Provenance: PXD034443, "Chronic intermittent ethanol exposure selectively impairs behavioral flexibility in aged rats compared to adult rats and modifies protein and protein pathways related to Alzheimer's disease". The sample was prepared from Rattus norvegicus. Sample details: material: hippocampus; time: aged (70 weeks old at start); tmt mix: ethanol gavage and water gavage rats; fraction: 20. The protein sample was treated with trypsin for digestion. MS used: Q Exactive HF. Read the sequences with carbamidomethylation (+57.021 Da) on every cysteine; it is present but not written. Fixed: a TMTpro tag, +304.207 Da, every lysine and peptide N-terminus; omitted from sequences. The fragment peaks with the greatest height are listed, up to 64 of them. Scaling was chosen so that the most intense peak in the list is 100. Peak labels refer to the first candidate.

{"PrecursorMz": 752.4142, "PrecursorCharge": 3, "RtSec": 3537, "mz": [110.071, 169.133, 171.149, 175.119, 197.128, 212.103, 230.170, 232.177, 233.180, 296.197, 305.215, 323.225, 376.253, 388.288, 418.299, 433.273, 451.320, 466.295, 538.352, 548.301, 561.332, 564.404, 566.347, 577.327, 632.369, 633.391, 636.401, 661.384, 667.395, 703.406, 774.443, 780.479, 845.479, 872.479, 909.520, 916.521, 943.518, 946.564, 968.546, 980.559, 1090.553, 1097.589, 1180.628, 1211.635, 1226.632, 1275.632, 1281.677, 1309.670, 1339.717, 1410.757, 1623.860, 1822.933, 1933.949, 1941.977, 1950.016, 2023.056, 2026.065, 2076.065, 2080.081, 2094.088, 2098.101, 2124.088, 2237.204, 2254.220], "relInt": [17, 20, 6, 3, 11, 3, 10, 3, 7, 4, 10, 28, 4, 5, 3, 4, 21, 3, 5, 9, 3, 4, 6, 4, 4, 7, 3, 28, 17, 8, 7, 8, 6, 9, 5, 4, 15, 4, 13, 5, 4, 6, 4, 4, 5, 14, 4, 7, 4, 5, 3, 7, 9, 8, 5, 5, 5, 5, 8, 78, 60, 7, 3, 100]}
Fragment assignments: 451.320 = y1 +K; 636.401 = y3 +GQ; 946.564 = y7; 1097.589 = y8 +E(+21.98); 1226.632 = y9 +E; 1339.717 = y10 +L; 1410.757 = y11 +A; 1623.860 = y14 +AAA; 433.273 = b2 +GA; 561.332 = b4 +GA; 632.369 = b5 +A; 703.406 = b6 +A; 774.443 = b7 +A; 845.479 = b8 +A; 916.521 = b9 +A; 1309.670 = b12 +LEE(+21.98); 1281.677 = a12; 305.215 = cleaved tag
Potential peptides:
#1 GAGAAAAAALEEPAAAGQK, carrying a sodium ion in place of a proton (+21.982 Da) at an undetermined site (low)